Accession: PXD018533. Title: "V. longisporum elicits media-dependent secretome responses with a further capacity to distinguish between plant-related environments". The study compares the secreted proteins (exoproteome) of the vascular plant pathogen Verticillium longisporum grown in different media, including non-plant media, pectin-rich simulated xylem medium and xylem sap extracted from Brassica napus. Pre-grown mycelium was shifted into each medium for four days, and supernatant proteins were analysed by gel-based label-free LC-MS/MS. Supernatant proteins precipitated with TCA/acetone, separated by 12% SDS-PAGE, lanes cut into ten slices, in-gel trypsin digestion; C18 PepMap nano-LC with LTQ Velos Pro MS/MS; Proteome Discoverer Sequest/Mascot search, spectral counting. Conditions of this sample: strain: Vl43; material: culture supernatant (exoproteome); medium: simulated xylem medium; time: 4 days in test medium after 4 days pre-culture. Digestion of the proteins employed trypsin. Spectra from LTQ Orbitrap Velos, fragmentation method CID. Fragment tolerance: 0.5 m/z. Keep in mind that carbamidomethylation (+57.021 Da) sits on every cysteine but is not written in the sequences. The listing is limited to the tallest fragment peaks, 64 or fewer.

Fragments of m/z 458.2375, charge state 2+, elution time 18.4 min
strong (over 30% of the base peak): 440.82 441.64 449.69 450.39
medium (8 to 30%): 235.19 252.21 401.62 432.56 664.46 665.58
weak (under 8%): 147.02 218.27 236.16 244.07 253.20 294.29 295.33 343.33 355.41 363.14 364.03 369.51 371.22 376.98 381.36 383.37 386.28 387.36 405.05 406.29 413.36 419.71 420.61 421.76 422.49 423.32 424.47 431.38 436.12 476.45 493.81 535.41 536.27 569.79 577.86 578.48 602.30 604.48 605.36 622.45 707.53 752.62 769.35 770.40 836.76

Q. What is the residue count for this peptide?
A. 7 residues long.

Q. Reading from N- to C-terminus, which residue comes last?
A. Lysine (K)

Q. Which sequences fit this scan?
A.
- NHELQFK 0.99

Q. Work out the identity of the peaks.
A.
* 235.19 = b2-NH3
* 252.21 = b2
* 294.29 = y2
* 363.14 = b3-H2O
* 381.36 = b3
* 401.62 = y6++
* 422.49 = y3
* 449.69 = precursor-H2O++
* 535.41 = y4
* 605.36 = b5-NH3
* 622.45 = b5
* 664.46 = y5
* 665.58 = y5 isotope
* 769.35 = b6

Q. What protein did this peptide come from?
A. NLP effector protein 3 like (HYQ45_015656, A0A8I2Z9X0), residues 179 to 185; it is shared, with other genes numbering 5.

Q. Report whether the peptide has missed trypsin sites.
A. None were missed.

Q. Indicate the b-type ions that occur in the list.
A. b2, b3, b5 and b6.

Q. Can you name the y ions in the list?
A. y2, y3, y4, y5 and y6.